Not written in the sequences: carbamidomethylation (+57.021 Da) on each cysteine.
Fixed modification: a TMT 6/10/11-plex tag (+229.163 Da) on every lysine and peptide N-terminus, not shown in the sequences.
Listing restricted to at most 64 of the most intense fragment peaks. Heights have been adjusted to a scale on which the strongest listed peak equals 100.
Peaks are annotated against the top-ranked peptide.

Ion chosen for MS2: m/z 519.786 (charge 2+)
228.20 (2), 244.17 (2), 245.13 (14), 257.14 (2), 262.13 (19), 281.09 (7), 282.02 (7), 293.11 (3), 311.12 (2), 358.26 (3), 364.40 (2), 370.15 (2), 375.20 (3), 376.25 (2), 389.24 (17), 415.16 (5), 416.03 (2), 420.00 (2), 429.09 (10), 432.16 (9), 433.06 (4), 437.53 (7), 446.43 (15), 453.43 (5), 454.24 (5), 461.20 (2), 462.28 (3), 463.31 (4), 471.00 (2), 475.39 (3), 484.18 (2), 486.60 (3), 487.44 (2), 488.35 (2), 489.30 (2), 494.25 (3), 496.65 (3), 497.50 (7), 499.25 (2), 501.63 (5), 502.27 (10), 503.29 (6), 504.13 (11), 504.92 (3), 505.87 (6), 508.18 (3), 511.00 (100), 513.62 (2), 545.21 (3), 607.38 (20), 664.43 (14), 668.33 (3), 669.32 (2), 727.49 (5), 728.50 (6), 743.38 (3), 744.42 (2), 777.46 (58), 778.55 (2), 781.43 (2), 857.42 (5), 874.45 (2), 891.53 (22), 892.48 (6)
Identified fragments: 262.13 y2 +NE | 375.20 y3 +L | 432.16 y4 +G | 545.21 y5 +I | 494.25 b2 +YT | 607.38 b3 +I | 664.43 b4 +G | 777.46 b5 +L | 891.53 b6 +N | 244.17 y2-H2O | 245.13 y2-NH3 | 358.26 y3-NH3 | 415.16 y4-NH3 | 874.45 b6-NH3 | 511.00 prec-H2O²⁺ | 778.55 b5 M+1 | 892.48 b6 M+1
Candidate: YTIGLNE
Confidence: very high, 98%
Explained intensity: 58%; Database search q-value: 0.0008

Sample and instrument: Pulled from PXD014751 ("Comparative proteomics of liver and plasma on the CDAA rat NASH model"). The analysed material came from Rattus norvegicus. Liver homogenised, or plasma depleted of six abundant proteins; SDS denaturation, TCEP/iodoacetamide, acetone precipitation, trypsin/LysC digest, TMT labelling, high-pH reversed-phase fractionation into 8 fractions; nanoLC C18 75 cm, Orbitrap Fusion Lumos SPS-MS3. The proteins underwent trypsin digestion. Precursors were fragmented using CID; instrument: Orbitrap Fusion Lumos. The fragment scans are low resolution (about ±0.5 m/z).